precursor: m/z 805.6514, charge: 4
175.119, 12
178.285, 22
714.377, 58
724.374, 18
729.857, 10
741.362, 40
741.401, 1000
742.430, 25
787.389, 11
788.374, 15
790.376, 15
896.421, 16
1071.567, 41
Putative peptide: IM[+15.9949]VLGGGPNRIGQGIEFDYC[+57.0215]C[+57.0215]VHASLALR
Conf.: uncertain
Also possible: none in contention
Observed mass: 3218.576 Da
Fragment matches: y1 +R = 175.12 | b8 = 741.40

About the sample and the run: The sample derives from Escherichia coli. The sample: run type: fraction series; strain: K12; material: affinity pull-down eluate from cell lysate; genotype: SPA-tagged yacL; treatment: anti-FLAG pull-down, bait YacL; extract: sulfo-SDA crosslinked tryptic peptides, peptide size exclusion fraction; fraction: SEC fraction 06. Enzymatic digestion was performed using trypsin. The instrument used was Orbitrap Fusion Lumos.